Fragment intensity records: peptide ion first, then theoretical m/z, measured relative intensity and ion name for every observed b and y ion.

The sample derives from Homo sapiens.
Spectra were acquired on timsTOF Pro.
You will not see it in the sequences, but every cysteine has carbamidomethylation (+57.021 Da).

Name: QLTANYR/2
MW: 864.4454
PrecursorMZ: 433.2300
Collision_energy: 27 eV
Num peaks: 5
343.198 100 b_3
452.225 66 y_3
523.262 54 y_4
691.341 66 b_6
737.394 73 y_6

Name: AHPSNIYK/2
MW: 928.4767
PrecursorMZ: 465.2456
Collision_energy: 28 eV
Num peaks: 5
209.103 77 b_2
507.231 100 b_5
537.303 28 y_4
620.315 88 b_6
721.388 60 y_6

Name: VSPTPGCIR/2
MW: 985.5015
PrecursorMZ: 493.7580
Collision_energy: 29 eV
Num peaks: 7
288.203 36 y_2
505.255 32 y_4
539.282 12 b_6
602.308 100 y_5
703.356 31 y_6
800.408 10 y_7
887.440 35 y_8

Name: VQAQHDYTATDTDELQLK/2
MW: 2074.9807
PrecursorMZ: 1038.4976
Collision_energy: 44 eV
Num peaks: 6
299.171 79 b_3
501.340 60 y_4
745.409 100 y_6
1014.464 58 b_9
1062.531 33 y_9
1230.539 88 b_11

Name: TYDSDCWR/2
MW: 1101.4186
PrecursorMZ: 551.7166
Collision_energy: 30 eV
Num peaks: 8
361.198 96 y_2
380.145 77 b_3
467.177 81 b_4
521.229 43 y_3
636.256 20 y_4
723.288 82 y_5
838.315 100 y_6
1001.378 75 y_7

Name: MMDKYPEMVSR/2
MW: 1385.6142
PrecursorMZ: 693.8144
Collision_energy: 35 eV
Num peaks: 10
262.151 37 y_2
361.219 23 y_3
492.260 16 y_4
506.210 30 b_4
621.302 29 y_5
669.273 38 b_5
718.355 100 y_6
881.419 68 y_7
1009.514 28 y_8
1124.541 30 y_9

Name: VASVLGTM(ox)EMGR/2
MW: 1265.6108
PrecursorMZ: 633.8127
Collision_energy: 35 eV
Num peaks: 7
363.181 55 y_3
639.259 41 y_5
797.328 100 y_7
910.412 31 y_8
1009.481 30 y_9
1096.513 86 y_10
1167.550 27 y_11

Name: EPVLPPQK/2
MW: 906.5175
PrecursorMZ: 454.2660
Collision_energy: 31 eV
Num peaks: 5
372.224 43 y_3
439.255 25 b_4
469.277 100 y_4
582.361 44 y_5
681.429 4 y_6

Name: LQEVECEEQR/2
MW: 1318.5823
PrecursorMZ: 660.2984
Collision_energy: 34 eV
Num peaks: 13
242.150 42 b_2
303.178 16 y_2
371.193 33 b_3
432.220 31 y_3
470.261 7 b_4
561.263 21 y_4
721.293 37 y_5
850.336 100 y_6
888.377 16 b_7
949.404 32 y_7
1017.419 16 b_8
1078.447 47 y_8
1206.505 19 y_9

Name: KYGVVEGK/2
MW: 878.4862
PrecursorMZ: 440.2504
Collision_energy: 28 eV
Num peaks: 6
333.177 44 y_3
432.245 43 y_4
531.314 40 y_5
588.335 48 y_6
733.388 100 b_7
751.398 64 y_7